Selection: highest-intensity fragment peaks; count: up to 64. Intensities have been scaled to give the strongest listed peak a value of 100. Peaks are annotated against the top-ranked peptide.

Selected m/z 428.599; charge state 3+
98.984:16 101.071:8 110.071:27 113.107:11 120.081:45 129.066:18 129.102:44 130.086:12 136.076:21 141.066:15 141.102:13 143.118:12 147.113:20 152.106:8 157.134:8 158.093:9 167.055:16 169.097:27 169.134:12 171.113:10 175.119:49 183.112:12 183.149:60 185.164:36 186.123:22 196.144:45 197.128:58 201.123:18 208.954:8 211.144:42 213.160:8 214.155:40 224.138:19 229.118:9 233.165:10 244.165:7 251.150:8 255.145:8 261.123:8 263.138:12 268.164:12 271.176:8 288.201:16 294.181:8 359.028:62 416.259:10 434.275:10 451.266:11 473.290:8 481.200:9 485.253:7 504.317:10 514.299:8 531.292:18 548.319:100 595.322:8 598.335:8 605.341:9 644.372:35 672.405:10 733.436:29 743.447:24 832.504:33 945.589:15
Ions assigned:
  175.119 y1 +R
  288.201 y2 +L
  451.266 y3 +Y
  548.319 y4 +P
  733.436 y5 +K[Carbamidomethyl]
  832.504 y6 +V
  945.589 y7 +L
  158.093 y1-17
  271.176 y2-17
  531.292 y4-17
  224.138 b2-18
  434.275 b4-18
  101.071 a1
  214.155 a2
  136.076 Imm-Y
Peptide call: QLPLVK[Carbamidomethyl]PYLR
Match probability: 0.75
Observed mass: 1282.775 Da

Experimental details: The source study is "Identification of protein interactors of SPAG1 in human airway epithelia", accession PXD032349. The biological material was derived from Homo sapiens. Proteolytic enzyme: trypsin. Fragmentation was carried out by HCD, with Q Exactive HF as the instrument.